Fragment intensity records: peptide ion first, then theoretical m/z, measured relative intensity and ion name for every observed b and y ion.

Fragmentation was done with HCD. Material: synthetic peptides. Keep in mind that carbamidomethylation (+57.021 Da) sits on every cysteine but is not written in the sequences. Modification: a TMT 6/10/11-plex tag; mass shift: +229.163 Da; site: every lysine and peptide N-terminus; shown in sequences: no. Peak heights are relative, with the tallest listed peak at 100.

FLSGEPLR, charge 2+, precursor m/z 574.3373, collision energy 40
```text
175.119, 90% [y1]
288.203, 3% [y2]
377.239, 38% [b1]
385.256, 64% [y3]
490.323, 22% [b2]
514.298, 3% [y4]
571.320, 7% [y5]
577.355, 18% [b3]
634.376, 32% [b4]
658.352, 20% [y6]
763.419, 100% [b5]
771.436, 27% [y7]
860.472, 13% [b6]
973.556, 15% [b7]
```

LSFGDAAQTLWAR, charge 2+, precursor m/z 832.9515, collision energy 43
```text
175.119, 92% [y1]
246.156, 16% [y2]
343.254, 70% [b1]
423.235, 2% [y7++]
430.286, 42% [b2]
432.235, 17% [y3]
545.319, 13% [y4]
577.355, 14% [b3]
634.376, 10% [b4]
646.367, 10% [y5]
749.403, 100% [b5]
774.426, 5% [y6]
820.440, 56% [b6]
845.463, 9% [y7]
891.477, 45% [b7]
916.500, 82% [y8]
1019.536, 22% [b8]
1031.527, 5% [y9]
1088.548, 9% [y10]
1120.584, 10% [b9]
1233.668, 3% [b10]
1235.617, 9% [y11]
1322.649, 21% [y12]
```

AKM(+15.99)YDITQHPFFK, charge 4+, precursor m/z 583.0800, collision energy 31
```text
329.736, 2% [b2++]
335.710, 1% [y3++]
376.276, 17% [y1]
384.236, 100% [y4++]
403.254, 2% [b3++]
452.766, 8% [y5++]
484.786, 2% [b4++]
521.618, 18% [b9+++]
523.344, 67% [y2]
542.299, 21% [b5++]
553.969, 4% [b10+++]
598.841, 9% [b6++]
602.992, 6% [b11+++]
623.861, 6% [y8++]
649.365, 19% [b7++]
652.015, 2% [b12+++]
670.413, 38% [y3]
713.394, 86% [b8++]
767.465, 87% [y4]
781.924, 41% [b9++]
904.524, 2% [y5]
1083.591, 1% [b5]
1196.675, 1% [b6]
1297.723, 2% [b7]
1425.781, 6% [b8]
```

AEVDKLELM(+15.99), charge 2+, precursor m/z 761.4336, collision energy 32
```text
166.053, 3% [y1]
279.137, 3% [y2]
301.207, 9% [b1]
430.250, 15% [b2]
501.305, 17% [b5++]
529.318, 6% [b3]
557.847, 19% [b6++]
622.369, 100% [b7++]
644.345, 40% [b4]
678.911, 57% [b8++]
878.522, 9% [y5]
993.549, 2% [y6]
1001.603, 2% [b5]
1092.617, 2% [y7]
1114.687, 2% [b6]
1221.660, 3% [y8]
1243.730, 4% [b7]
```

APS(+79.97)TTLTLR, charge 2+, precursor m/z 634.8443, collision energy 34
```text
175.119, 50% [y1]
288.203, 8% [y2]
301.207, 100% [b1]
389.251, 11% [y3]
398.260, 3% [b2]
502.335, 7% [y4]
603.382, 7% [y5]
704.430, 15% [y6]
```

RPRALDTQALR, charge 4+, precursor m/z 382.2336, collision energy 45
```text
175.119, 100% [y1]
193.639, 10% [b1++]
213.813, 31% [b3+++]
237.492, 10% [b4+++]
242.166, 3% [b2++]
275.187, 4% [b5+++]
288.203, 32% [y2]
313.529, 23% [b6+++]
320.216, 14% [b3++]
355.735, 11% [b4++]
359.240, 36% [y3]
386.271, 5% [b1]
412.277, 15% [b5++]
469.790, 12% [b6++]
483.324, 7% [b2]
487.299, 6% [y4]
520.314, 3% [b7++]
522.301, 1% [y9++]
588.346, 3% [y5]
639.425, 2% [b3]
676.404, 13% [b10++]
710.462, 1% [b4]
```

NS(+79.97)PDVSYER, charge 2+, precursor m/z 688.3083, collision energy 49
```text
175.119, 100% [y1]
304.162, 10% [y2]
344.213, 54% [b1]
467.225, 9% [y3]
511.211, 4% [b2]
554.257, 10% [y4]
653.325, 47% [y5]
723.291, 5% [b4]
768.352, 3% [y6]
865.405, 10% [y7]
```

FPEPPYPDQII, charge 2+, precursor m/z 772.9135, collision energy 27
```text
245.186, 5% [y2]
373.245, 1% [y3]
377.239, 6% [b1]
585.324, 24% [y5]
603.334, 32% [b3]
700.387, 4% [b4]
797.440, 2% [b5]
942.493, 14% [y8]
960.503, 100% [b6]
1172.583, 5% [b8]
1300.641, 11% [b9]
```

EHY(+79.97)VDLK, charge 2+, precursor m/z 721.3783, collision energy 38
```text
359.213, 60% [b1]
376.276, 54% [y1]
489.360, 100% [y2]
496.272, 31% [b2]
542.276, 20% [y6++]
604.387, 21% [y3]
703.455, 20% [y4]
739.301, 22% [b3]
838.370, 10% [b4]
946.485, 14% [y5]
953.397, 47% [b5]
1066.481, 11% [b6]
1083.544, 18% [y6]
```

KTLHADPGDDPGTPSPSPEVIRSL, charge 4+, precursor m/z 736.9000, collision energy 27
```text
375.235, 5% [y3]
407.245, 33% [y7++]
450.761, 3% [y8++]
465.266, 2% [b9+++]
469.813, 3% [b4++]
488.319, 6% [y4]
499.287, 47% [y9++]
503.608, 19% [b10+++]
505.332, 4% [b5++]
535.959, 10% [b11+++]
542.803, 7% [y10++]
554.967, 21% [b12+++]
562.845, 53% [b6++]
587.388, 5% [y5]
588.649, 15% [b13+++]
591.330, 63% [y11++]
611.371, 1% [b7++]
621.000, 1% [b14+++]
639.882, 2% [b8++]
641.854, 4% [y12++]
650.011, 2% [b15+++]
697.396, 22% [b9++]
716.430, 4% [y6]
718.891, 7% [y14++]
754.909, 100% [b10++]
801.560, 1% [b3]
803.435, 2% [b11++]
813.483, 26% [y7]
831.946, 16% [b12++]
882.470, 38% [b13++]
900.515, 7% [y8]
974.512, 5% [b15++]
997.568, 33% [y9]
1009.656, 1% [b5]
1066.555, 1% [b17++]
1084.600, 9% [y10]
1124.683, 12% [b6]
1181.652, 27% [y11]
```

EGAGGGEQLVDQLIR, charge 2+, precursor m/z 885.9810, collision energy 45
```text
175.119, 92% [y1]
288.203, 14% [y2]
359.213, 46% [b1]
401.287, 12% [y3]
416.234, 35% [b2]
487.271, 30% [b3]
529.346, 100% [y4]
544.293, 26% [b4]
601.314, 30% [b5]
644.373, 8% [y5]
658.336, 45% [b6]
743.441, 4% [y6]
787.378, 54% [b7]
856.525, 4% [y7]
915.437, 61% [b8]
984.584, 5% [y8]
1028.521, 12% [b9]
1127.589, 2% [b10]
1170.648, 1% [y10]
1227.669, 2% [y11]
1242.616, 8% [b11]
1284.691, 3% [y12]
1412.749, 5% [y14]
```

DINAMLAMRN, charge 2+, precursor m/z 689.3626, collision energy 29
```text
133.061, 14% [y1]
289.162, 6% [y2]
345.197, 81% [b1]
420.202, 9% [y3]
458.281, 27% [b2]
491.239, 8% [y4]
572.324, 19% [b3]
604.324, 5% [y5]
623.336, 100% [b9++]
643.361, 36% [b4]
735.364, 9% [y6]
774.402, 53% [b5]
887.486, 27% [b6]
920.444, 19% [y8]
958.523, 37% [b7]
1033.528, 31% [y9]
1089.563, 9% [b8]
```

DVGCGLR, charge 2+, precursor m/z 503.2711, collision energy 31
```text
175.119, 70% [y1]
288.203, 2% [y2]
345.197, 49% [b1]
444.266, 13% [b2]
501.287, 12% [b3]
562.277, 16% [y5]
661.345, 100% [y6]
718.339, 90% [b5]
831.423, 50% [b6]
```